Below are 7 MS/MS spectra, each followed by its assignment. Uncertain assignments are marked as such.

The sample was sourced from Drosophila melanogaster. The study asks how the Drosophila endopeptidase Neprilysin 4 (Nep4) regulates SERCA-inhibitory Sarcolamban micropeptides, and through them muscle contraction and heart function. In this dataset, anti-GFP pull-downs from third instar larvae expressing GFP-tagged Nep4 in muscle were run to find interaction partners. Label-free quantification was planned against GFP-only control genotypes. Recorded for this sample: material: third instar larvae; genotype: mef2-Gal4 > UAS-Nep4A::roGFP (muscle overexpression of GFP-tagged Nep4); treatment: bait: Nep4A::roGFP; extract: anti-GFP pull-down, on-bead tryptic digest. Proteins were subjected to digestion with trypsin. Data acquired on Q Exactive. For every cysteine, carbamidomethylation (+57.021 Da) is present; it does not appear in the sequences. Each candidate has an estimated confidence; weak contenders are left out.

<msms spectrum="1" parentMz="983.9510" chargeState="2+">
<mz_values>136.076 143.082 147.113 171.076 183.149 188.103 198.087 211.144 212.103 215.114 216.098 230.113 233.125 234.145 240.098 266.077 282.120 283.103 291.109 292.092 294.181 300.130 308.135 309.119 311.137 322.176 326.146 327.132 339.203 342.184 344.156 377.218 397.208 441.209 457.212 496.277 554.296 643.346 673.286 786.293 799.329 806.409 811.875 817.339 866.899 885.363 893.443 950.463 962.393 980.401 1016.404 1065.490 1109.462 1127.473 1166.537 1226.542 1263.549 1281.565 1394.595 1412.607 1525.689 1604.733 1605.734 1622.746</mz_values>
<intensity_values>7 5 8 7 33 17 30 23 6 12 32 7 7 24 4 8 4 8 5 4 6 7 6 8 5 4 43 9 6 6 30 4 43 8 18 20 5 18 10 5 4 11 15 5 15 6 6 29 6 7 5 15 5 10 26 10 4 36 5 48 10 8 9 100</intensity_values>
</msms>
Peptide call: no peptide assigned

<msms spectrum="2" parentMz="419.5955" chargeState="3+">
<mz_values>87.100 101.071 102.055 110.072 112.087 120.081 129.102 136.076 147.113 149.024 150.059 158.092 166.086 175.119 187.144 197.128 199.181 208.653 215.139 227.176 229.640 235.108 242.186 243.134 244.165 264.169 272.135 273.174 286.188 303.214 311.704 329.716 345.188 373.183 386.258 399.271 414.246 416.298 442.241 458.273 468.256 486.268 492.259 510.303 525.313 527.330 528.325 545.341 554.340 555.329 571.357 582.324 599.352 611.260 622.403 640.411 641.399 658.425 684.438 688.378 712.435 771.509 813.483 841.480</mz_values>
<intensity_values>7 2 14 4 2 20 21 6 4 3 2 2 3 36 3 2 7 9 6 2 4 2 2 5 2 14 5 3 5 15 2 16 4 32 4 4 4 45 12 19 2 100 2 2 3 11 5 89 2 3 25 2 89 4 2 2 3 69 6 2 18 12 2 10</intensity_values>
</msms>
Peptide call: SLLREIEKIR (35%) / SLLERIEKIR (20%)
Identified fragments, taking the likeliest candidate: imm(E) 102.055, imm(R-NH3) 112.087, y1-NH3 158.092, y1 175.119, int LL-CO 199.181, y3^2 208.653, int EI-CO 215.139, int LL 227.176, int KI 242.186, int EI 243.134, y4-H2O^2 264.169, y4^2 273.174, y5^2 329.716, y3-NH3 399.271, y3 416.298, y4-H2O 527.330, y4 545.341, a5 571.357, b5-NH3 582.324, b5 599.352, y5-H2O 640.411, y5-NH3 641.399, y5 658.425, a6 684.438, b6 712.435, a7 813.483, b7 841.480

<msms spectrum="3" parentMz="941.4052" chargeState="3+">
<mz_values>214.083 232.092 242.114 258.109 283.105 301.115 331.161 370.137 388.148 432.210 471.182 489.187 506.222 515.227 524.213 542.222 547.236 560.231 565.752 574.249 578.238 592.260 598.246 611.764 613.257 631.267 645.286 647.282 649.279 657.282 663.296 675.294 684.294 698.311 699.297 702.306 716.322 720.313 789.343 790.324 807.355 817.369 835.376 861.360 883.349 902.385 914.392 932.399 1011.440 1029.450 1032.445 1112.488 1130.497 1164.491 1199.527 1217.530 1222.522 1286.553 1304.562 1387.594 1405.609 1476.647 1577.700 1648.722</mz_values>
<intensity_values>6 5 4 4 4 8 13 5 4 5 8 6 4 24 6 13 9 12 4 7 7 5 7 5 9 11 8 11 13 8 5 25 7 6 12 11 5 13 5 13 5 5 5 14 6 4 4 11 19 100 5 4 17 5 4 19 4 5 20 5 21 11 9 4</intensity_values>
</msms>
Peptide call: not identified

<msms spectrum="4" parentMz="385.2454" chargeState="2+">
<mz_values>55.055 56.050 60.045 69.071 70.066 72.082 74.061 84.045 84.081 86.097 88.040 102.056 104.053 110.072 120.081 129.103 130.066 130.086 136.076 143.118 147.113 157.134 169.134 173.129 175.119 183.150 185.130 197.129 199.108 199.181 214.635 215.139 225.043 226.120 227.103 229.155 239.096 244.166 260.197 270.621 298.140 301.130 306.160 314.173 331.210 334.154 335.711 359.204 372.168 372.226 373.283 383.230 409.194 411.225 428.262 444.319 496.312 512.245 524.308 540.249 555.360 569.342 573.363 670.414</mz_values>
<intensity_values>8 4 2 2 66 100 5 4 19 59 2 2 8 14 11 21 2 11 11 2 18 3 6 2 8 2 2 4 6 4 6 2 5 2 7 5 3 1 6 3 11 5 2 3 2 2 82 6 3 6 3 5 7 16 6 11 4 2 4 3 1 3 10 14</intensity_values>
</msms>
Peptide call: VPEALLK (90%)
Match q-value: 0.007
Identified fragments: imm(P) 70.066, imm(V) 72.082, imm(E-H2O) 84.045, imm(K-NH3) 84.081, imm(L/I) 86.097, imm(E) 102.056, y1-H2O 129.103, y1-NH3 130.086, y1 147.113, int AL-CO 157.134, a2 169.134, int AL 185.130, b2 197.129, int PE-CO 199.108, int PE 227.103, y2 260.197, int PEA 298.140, int EAL 314.173, y6^2 335.711, y3 373.283, int PEAL 411.225, y4 444.319, int PEALL 524.308, y5 573.363, y6 670.414

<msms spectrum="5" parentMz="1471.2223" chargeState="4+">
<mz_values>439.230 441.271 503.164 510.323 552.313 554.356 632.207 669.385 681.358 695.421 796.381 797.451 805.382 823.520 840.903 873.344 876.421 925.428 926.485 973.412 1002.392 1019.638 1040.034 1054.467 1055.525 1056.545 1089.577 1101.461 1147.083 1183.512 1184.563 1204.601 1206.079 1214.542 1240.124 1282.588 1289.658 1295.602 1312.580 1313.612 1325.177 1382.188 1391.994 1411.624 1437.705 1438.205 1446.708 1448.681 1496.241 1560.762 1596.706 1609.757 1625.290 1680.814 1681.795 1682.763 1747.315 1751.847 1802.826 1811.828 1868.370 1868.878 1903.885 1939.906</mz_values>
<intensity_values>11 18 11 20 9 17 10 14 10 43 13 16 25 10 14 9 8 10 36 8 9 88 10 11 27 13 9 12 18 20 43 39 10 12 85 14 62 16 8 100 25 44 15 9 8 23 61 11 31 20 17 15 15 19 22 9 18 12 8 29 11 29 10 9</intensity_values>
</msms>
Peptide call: no peptide assigned

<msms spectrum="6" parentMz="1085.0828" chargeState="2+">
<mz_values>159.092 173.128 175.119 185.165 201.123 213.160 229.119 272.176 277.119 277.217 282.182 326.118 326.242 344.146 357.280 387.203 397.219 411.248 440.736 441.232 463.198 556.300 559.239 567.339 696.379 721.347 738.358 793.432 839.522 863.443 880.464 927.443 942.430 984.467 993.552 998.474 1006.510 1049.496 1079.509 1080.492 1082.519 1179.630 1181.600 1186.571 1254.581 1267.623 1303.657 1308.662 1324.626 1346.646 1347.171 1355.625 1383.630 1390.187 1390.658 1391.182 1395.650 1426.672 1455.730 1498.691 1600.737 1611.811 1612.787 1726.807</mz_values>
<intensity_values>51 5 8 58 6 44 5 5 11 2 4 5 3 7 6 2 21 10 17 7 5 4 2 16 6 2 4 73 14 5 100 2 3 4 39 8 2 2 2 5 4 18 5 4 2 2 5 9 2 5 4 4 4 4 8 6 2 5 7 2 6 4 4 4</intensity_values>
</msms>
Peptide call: unidentified

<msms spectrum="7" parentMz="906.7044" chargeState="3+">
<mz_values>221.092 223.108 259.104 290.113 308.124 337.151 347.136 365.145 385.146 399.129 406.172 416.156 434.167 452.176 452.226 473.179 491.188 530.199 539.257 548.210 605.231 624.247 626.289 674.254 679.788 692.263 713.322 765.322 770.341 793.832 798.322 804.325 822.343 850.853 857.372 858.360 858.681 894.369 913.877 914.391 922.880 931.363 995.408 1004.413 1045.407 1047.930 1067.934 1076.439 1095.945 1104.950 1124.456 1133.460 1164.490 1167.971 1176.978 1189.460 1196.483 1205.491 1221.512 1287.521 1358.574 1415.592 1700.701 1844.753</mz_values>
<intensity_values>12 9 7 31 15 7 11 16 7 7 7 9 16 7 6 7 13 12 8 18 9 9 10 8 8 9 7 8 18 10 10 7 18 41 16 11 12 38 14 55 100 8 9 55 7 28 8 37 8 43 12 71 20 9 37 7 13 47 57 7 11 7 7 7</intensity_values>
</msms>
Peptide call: unassigned